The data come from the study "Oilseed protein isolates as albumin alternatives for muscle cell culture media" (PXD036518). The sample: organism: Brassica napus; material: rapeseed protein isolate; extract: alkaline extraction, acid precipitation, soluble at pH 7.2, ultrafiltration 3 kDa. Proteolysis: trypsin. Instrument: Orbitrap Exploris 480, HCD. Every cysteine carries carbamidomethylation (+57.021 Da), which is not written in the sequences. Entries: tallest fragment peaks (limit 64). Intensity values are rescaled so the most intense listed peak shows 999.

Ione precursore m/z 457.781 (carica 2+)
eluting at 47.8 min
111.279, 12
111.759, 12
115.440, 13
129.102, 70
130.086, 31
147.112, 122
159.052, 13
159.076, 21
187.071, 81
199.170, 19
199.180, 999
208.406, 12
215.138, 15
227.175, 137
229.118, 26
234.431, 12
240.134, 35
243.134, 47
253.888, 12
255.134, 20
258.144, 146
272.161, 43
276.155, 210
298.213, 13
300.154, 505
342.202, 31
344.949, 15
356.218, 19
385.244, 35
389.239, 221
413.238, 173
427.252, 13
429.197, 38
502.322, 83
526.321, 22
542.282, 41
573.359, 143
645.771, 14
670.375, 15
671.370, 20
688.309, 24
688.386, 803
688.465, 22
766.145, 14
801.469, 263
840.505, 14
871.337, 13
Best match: LIDALLEK
Reliability: about even
Not ruled out: LLDALLEK, about even
Annotation under the best match: 199.180 [a2] | 688.386 [y6] | 300.154 [int IDA] | 801.469 [y7] | 389.239 [y3] | 276.155 [y2] | 413.238 [b4] | 258.144 [y2-H2O] | 573.359 [y5] | 227.175 [b2] | 147.112 [y1] | 502.322 [y4] | 187.071 [int DA] | 129.102 [y1-H2O] | 243.134 [int LE] | 385.244 [a4] | 130.086 [y1-NH3] | 342.202 [b3] | 229.118 [int ID] | 526.321 [b5] | 159.076 [int DA-CO] | 356.218 [int LLE] | 215.138 [int LE-CO] | 670.375 [y6-H2O] | 427.252 [int ALLE] | 298.213 [int ALL]